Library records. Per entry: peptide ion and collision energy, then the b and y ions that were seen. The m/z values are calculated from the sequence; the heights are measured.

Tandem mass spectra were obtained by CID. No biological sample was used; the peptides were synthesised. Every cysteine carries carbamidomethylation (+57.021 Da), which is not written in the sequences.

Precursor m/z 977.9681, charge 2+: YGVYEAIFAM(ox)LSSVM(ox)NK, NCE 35
[320.160, 2] (b3); [408.191, 40] (y3); [471.225, 1] (y8(2+)); [483.224, 1] (b4); [507.260, 14] (y4);
[580.278, 1] (y10(2+)); [594.292, 76] (y5); [612.266, 6] (b5); [672.339, 1] (y12(2+)); [681.324, 41] (y6);
[683.304, 16] (b6); [736.860, 1] (y13(2+)); [794.408, 27] (y7); [796.388, 32] (b7); [818.391, 8] (y14(2+));
[941.443, 40] (y8); [943.456, 27] (b8); [1012.480, 54] (y9); [1014.493, 18] (b9); [1159.549, 100] (y10);
[1161.529, 26] (b10); [1272.633, 29] (y11); [1274.613, 33] (b11); [1343.670, 42] (y12); [1361.645, 45] (b12);
[1448.677, 5] (b13); [1472.712, 9] (y13); [1547.745, 11] (b14); [1635.776, 2] (y14); [1694.780, 8] (b15);
[1791.866, 1] (y16); [1808.823, 4] (b16)

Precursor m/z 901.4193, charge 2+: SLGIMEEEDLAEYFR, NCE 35
[258.145, 3] (b3); [322.187, 17] (y2); [371.229, 13] (b4); [457.224, 2] (y7(2+)); [485.251, 60] (y3);
[502.269, 9] (b5); [521.746, 1] (y8(2+)); [586.267, 3] (y9(2+)); [614.293, 79] (y4); [631.312, 10] (b6);
[650.788, 1] (y10(2+)); [685.330, 78] (y5); [716.308, 12] (y11(2+)); [760.355, 11] (b7); [772.851, 7] (y12(2+));
[798.414, 29] (y6); [801.361, 28] (y13(2+)); [889.397, 12] (b8); [913.441, 42] (y7); [1004.424, 16] (b9);
[1042.484, 49] (y8); [1117.508, 30] (b10); [1171.527, 74] (y9); [1188.545, 24] (b11); [1300.569, 75] (y10);
[1317.588, 26] (b12); [1431.610, 100] (y11); [1480.651, 15] (b13); [1544.694, 3] (y12); [1601.715, 9] (y13);
[1627.720, 17] (b14)

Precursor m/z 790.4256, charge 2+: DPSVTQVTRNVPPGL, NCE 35
[286.176, 8] (y3); [300.119, 1] (b3); [383.229, 66] (y4); [399.187, 1] (b4); [427.248, 1] (y8(2+));
[482.297, 1] (y5); [500.235, 1] (b5); [591.336, 1] (y11(2+)); [596.340, 1] (y6); [599.315, 4] (b11(2+));
[628.294, 2] (b6); [647.841, 7] (b12(2+)); [684.386, 3] (y13(2+)); [696.367, 4] (b13(2+)); [724.878, 22] (b14(2+));
[727.362, 4] (b7); [732.912, 11] (y14(2+)); [752.441, 7] (y7); [828.410, 3] (b8); [853.489, 3] (y8);
[952.557, 2] (y9); [984.511, 3] (b9); [1080.616, 2] (y10); [1098.554, 1] (b10); [1181.664, 3] (y11);
[1197.622, 100] (b11); [1280.732, 1] (y12); [1294.675, 2] (b12); [1367.764, 1] (y13); [1391.728, 1] (b13);
[1448.749, 1] (b14); [1464.817, 1] (y14)

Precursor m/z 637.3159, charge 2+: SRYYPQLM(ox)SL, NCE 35
[219.134, 9] (y2); [244.140, 3] (b2); [334.164, 1] (b5(2+)); [366.169, 11] (y3); [398.193, 1] (b6(2+));
[407.204, 3] (b3); [454.735, 3] (b7(2+)); [479.253, 10] (y4); [528.253, 42] (b8(2+)); [570.267, 100] (b4);
[571.769, 61] (b9(2+)); [593.800, 1] (y9(2+)); [607.312, 3] (y5); [667.320, 3] (b5); [704.365, 94] (y6);
[795.378, 18] (b6); [867.428, 4] (y7); [908.462, 27] (b7); [1030.491, 4] (y8); [1055.498, 31] (b8);
[1142.530, 1] (b9)

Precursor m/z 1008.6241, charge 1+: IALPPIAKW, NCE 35
[333.192, 1] (y2); [395.265, 1] (b4); [404.229, 2] (y3); [492.318, 11] (b5); [517.313, 1] (y4);
[605.402, 8] (b6); [614.366, 5] (y5); [676.439, 27] (b7); [711.419, 100] (y6); [804.534, 5] (b8);
[824.503, 19] (y7); [895.540, 2] (y8)

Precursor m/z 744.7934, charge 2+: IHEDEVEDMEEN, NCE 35
[251.150, 1] (b2); [262.103, 9] (y2); [362.169, 1] (b6(2+)); [380.193, 1] (b3); [391.146, 12] (y3);
[484.204, 1] (b8(2+)); [495.220, 3] (b4); [522.186, 19] (y4); [549.724, 3] (b9(2+)); [614.245, 31] (b10(2+));
[624.262, 17] (b5); [637.213, 33] (y5); [678.767, 100] (b11(2+)); [688.251, 1] (y11(2+)); [723.331, 64] (b6);
[766.256, 32] (y6); [852.373, 77] (b7); [865.324, 11] (y7); [967.400, 51] (b8); [994.367, 2] (y8);
[1098.441, 89] (b9); [1109.394, 1] (y9); [1227.483, 87] (b10); [1238.437, 2] (y10); [1356.526, 56] (b11);
[1375.495, 1] (y11)

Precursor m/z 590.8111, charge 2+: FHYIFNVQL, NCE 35
[260.160, 15] (y2); [281.145, 1] (b4(2+)); [285.135, 2] (b2); [354.679, 1] (b5(2+)); [359.229, 4] (y3);
[411.700, 2] (b6(2+)); [448.198, 4] (b3); [461.235, 36] (b7(2+)); [473.272, 7] (y4); [517.277, 22] (y8(2+));
[525.264, 100] (b8(2+)); [561.282, 12] (b4); [620.340, 7] (y5); [708.350, 12] (b5); [733.424, 1] (y6);
[822.393, 14] (b6); [896.488, 1] (y7); [921.462, 41] (b7); [1033.547, 1] (y8); [1049.520, 7] (b8)

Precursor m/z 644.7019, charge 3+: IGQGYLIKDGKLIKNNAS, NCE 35
[267.138, 1] (y5(2+)); [291.130, 1] (y3); [299.171, 8] (b3); [356.193, 3] (b4); [380.222, 2] (y7(2+));
[405.173, 2] (y4); [437.263, 1] (b8(2+)); [444.269, 2] (y8(2+)); [472.780, 65] (y9(2+)); [494.777, 2] (b9(2+));
[519.256, 4] (b5); [523.287, 2] (b10(2+)); [530.293, 9] (y10(2+)); [533.268, 21] (y5); [587.335, 22] (b11(2+));
[594.341, 8] (y11(2+)); [632.340, 9] (b6); [646.352, 1] (y6); [650.883, 2] (y12(2+)); [700.419, 31] (b13(2+));
[707.425, 30] (y13(2+)); [745.424, 5] (b7); [759.436, 40] (y7); [788.956, 26] (y14(2+)); [817.467, 100] (y15(2+));
[821.488, 7] (b15(2+)); [873.519, 15] (b8); [878.509, 8] (b16(2+)); [881.497, 25] (y16(2+)); [887.531, 1] (y8);
[910.007, 87] (y17(2+)); [914.028, 18] (b17(2+)); [944.552, 6] (y9); [988.546, 46] (b9); [1045.568, 5] (b10);
[1059.579, 4] (y10); [1173.663, 2] (b11); [1187.674, 2] (y11); [1286.747, 2] (b12); [1300.758, 1] (y12);
[1399.831, 1] (b13); [1413.842, 1] (y13)

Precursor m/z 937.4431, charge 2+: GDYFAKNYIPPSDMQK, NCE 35
[275.171, 1] (y2); [336.119, 1] (b3); [406.212, 3] (y3); [458.234, 1] (y8(2+)); [480.217, 1] (b8(2+));
[483.187, 1] (b4); [521.239, 1] (y4); [554.225, 3] (b5); [585.285, 1] (b10(2+)); [608.271, 1] (y5);
[660.834, 1] (y11(2+)); [677.327, 1] (b12(2+)); [682.320, 2] (b6); [696.353, 1] (y12(2+)); [705.324, 3] (y6);
[769.887, 1] (y13(2+)); [796.362, 3] (b7); [800.361, 1] (b14(2+)); [802.376, 100] (y7); [851.419, 20] (y14(2+));
[864.390, 1] (b15(2+)); [915.460, 8] (y8); [959.426, 4] (b8); [1072.510, 51] (b9); [1078.524, 4] (y9);
[1169.563, 1] (b10); [1192.567, 9] (y10); [1266.615, 1] (b11); [1320.662, 3] (y11); [1353.647, 1] (b12);
[1391.699, 1] (y12); [1468.674, 4] (b13); [1538.767, 1] (y13); [1599.715, 1] (b14); [1701.830, 1] (y14);
[1727.773, 1] (b15)

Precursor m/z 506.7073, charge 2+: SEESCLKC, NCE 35
[179.048, 48] (y1); [217.082, 50] (b2); [290.633, 2] (y4(2+)); [307.143, 33] (y2); [346.124, 17] (b3);
[398.670, 8] (y6(2+)); [417.687, 2] (b7(2+)); [420.228, 18] (y3); [433.157, 8] (b4); [463.191, 3] (y7(2+));
[580.258, 15] (y4); [593.187, 9] (b5); [667.290, 50] (y5); [706.271, 39] (b6); [796.333, 100] (y6);
[834.366, 71] (b7); [925.375, 1] (y7)

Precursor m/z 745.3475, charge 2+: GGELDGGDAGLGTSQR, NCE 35
[244.093, 5] (b3); [303.178, 4] (y2); [357.177, 8] (b4); [390.210, 21] (y3); [395.214, 1] (y8(2+));
[472.204, 17] (b5); [481.239, 1] (y10(2+)); [491.257, 14] (y4); [509.749, 1] (y11(2+)); [529.225, 4] (b6);
[548.279, 100] (y5); [567.263, 2] (y12(2+)); [586.247, 6] (b7); [623.805, 25] (y13(2+)); [661.363, 21] (y6);
[688.326, 5] (y14(2+)); [701.274, 23] (b8); [716.837, 2] (y15(2+)); [718.384, 74] (y7); [772.311, 26] (b9);
[789.421, 43] (y8); [829.332, 10] (b10); [904.448, 21] (y9); [942.416, 47] (b11); [961.470, 23] (y10);
[999.438, 6] (b12); [1018.491, 73] (y11); [1100.485, 12] (b13); [1133.518, 45] (y12); [1187.517, 3] (b14);
[1246.602, 3] (y13); [1315.576, 6] (b15); [1375.645, 1] (y14)

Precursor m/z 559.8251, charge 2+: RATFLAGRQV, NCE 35
[228.146, 11] (b2); [246.145, 3] (y2); [295.176, 1] (b5(2+)); [322.198, 1] (y6(2+)); [329.193, 3] (b3);
[359.206, 1] (b7(2+)); [402.246, 1] (y3); [437.256, 100] (b8(2+)); [446.256, 34] (y8(2+)); [459.267, 7] (y4);
[476.262, 10] (b4); [481.775, 1] (y9(2+)); [501.286, 20] (b9(2+)); [530.305, 20] (y5); [589.346, 26] (b5);
[643.389, 15] (y6); [660.383, 36] (b6); [717.404, 20] (b7); [790.457, 9] (y7); [873.505, 7] (b8);
[891.505, 18] (y8); [962.542, 21] (y9); [1001.564, 1] (b9)